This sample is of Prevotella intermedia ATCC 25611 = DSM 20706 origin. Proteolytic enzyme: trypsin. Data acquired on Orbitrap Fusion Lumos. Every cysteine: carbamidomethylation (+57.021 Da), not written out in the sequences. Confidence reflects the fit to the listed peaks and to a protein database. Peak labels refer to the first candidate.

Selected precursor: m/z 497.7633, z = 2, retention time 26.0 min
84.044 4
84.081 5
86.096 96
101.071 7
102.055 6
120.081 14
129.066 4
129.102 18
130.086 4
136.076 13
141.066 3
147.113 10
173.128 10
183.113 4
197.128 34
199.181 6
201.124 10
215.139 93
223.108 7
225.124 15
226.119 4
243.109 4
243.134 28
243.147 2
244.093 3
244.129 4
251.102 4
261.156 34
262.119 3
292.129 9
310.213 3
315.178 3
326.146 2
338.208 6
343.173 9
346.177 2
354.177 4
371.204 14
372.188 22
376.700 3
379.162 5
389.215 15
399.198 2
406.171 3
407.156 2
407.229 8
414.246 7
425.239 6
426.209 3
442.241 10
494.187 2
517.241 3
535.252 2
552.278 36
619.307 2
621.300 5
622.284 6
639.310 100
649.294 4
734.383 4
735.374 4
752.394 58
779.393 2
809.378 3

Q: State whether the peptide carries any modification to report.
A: No, none to report.

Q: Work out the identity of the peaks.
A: y5 (639.31), imm L/I (86.10), a2 (215.14), y6 (752.39), y4 (552.28), y2 (261.16), b2 (243.13), y3-NH3 (372.19), y1-H2O (129.10), b2-H2O (225.12), y3 (389.22), y3-H2O (371.20), imm Y (136.08), internal LS (201.12), internal LS-CO (173.13), y1 (147.11), internal YQ (292.13), internal SY-CO (223.11), imm Q (101.07), y5-NH3 (622.28), a1 (102.06), b3-H2O (338.21), b4-H2O (425.24), y5-H2O (621.30), internal SYQ (379.16), imm K-NH3 (84.08), internal QN (243.11), internal SY (251.10), y2-NH3 (244.13), internal LS-H2O (183.11), y1-NH3 (130.09), y6-NH3 (735.37), imm E-H2O (84.04), y6 2+ (376.70), internal YQN (406.17), y4-NH3 (535.25), y2-H2O (243.15)

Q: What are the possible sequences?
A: ELLSYQNK
Estimated confidence: 0.99

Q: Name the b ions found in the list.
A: b2.

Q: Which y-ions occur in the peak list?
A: y1, y2, y3, y4, y5 and y6.

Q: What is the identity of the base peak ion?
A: Ion: y5. m/z: 639.310. Corresponds to the last 5 residues (SYQNK), charge 1+.

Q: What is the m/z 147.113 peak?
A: m/z 147.113 is y1: the last residue (K), charge 1+.